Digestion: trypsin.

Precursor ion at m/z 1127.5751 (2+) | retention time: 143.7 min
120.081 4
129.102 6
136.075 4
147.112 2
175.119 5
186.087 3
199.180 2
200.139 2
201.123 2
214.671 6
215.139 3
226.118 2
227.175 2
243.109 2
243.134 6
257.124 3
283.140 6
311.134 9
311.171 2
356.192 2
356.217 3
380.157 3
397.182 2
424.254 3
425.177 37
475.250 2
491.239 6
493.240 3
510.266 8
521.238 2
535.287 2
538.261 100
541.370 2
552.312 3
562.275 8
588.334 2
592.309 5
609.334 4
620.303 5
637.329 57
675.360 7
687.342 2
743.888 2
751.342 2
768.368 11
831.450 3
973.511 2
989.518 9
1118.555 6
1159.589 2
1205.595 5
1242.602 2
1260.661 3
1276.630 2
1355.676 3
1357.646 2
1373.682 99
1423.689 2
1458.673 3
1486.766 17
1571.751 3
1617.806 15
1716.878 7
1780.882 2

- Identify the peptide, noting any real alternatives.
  {"[Gln->pyro-Glu]-QGAANIVMLPASDGTGIIAGGAMR": 0.99}

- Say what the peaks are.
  [(175.12, "y1"), (186.09, "internal AN"), (199.18, "internal II-CO"), (227.18, "internal II"), (257.12, "internal AAN"), (283.14, "a4"), (311.13, "b4"), (397.18, "a5"), (425.18, "b5"), (491.24, "y5"), (510.27, "a6"), (521.24, "b6-NH3"), (538.26, "b6"), (562.28, "y6"), (609.33, "a7"), (620.30, "b7-NH3"), (637.33, "b7"), (675.36, "y7"), (687.34, "y15 2+"), (743.89, "y16 2+"), (751.34, "b8-NH3"), (768.37, "b8"), (1118.56, "y12"), (1205.60, "y13"), (1276.63, "y14"), (1355.68, "y15-H2O"), (1373.68, "y15"), (1486.77, "y16"), (1617.81, "y17"), (1716.88, "y18")]

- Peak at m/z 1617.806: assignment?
  The ion y17 accounts for m/z 1617.806: the last 17 residues (MLPASDGTGIIAGGAMR), charge 1+.

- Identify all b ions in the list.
  b4, b5, b6, b7 and b8.

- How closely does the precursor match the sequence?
  Compared with the calculated m/z (1127.5696), the error amounts to +4.9 ppm.

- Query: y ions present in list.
  y1, y5, y6, y7, y12, y13, y14, y15, y16, y17 and y18.